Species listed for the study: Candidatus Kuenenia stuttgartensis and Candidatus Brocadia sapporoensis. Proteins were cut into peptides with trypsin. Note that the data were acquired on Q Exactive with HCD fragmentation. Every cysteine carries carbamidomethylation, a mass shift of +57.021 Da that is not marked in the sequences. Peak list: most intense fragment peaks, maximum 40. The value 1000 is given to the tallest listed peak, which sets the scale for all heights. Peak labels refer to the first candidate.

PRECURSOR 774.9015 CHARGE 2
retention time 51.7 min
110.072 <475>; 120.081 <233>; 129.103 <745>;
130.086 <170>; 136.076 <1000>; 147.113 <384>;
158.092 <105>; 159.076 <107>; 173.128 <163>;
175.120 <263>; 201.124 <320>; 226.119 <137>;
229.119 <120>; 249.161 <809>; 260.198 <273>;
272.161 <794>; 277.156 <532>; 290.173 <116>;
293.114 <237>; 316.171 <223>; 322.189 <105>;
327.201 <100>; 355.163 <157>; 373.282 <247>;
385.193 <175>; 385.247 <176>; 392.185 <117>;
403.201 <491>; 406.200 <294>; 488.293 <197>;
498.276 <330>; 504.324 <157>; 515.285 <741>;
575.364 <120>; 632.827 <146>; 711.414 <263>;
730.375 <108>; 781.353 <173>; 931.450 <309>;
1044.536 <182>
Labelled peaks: 136.076 [imm Y], 249.161 [a2], 272.161 [y2-18], 129.103 [y1-18], 515.285 [y4], 277.156 [b2], 147.113 [y1], 201.124 [internal-LS], 931.450 [y8], 406.200 [b3], 293.114 [internal-YE], 1044.536 [y9], 130.086 [y1-17], 173.128 [internal-LS-28], 226.119 [internal-PQ], 229.119 [internal-EV], 392.185 [internal-YEV], 290.173 [y2], 730.375 [y6]
Likeliest peptide: LYEVLSNNTPQE[Methyl]K - 90%
Monoisotopic mass: 1547.7831 Da
Error: +3.4 ppm
Intensity explained: 62%
Bonds covered: 8 of 12
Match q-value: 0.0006
Source protein: Exported protein (KsCSTR_31420, Q1Q4Y7)
Position in protein: 224-236